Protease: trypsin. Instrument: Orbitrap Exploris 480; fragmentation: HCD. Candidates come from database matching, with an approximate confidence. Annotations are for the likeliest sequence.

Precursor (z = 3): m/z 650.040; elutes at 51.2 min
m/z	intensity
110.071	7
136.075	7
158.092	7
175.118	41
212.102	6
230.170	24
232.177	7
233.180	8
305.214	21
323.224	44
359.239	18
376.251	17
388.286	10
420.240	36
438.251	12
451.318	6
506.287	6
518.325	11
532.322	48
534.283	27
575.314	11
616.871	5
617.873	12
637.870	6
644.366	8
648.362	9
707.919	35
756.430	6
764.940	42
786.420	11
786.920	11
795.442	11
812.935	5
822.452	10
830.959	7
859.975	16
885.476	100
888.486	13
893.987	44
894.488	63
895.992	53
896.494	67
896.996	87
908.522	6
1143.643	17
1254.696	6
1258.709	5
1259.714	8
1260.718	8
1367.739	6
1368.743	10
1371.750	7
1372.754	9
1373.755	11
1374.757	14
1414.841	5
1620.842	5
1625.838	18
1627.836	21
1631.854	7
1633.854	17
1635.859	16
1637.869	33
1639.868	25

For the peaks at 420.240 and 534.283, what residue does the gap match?
The observed gap, 114.043, agrees with the residue mass of asparagine (N), 114.043.

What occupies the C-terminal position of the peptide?
Arginine [R].

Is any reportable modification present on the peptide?
Reportable modification: yes; a TMTpro tag on the N-terminus and a TMTpro tag on K4.

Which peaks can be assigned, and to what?
175.118 is y1 | 359.239 is y3 | 575.314 is y5 | 885.476 is y8 | 1414.841 is y10 | 707.919 is y10^2+ | 764.940 is y11^2+ | 420.240 is b1 | 534.283 is b2 | 532.322 is b4^2+ | 637.870 is b6^2+ | 795.442 is b9^2+ | 830.959 is b10^2+ | 158.092 is y1-NH3 | 756.430 is y11-NH3^2+ | 786.920 is b9-NH3^2+ | 822.452 is b10-NH3^2+ | 506.287 is a2 | 644.366 is prec-NH3^3+ | 305.214 is tag ion

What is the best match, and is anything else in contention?
[+304.2071]-DNPK[+304.2071]PNVSEALR (confidence 0.99)

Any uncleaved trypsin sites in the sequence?
Zero missed sites.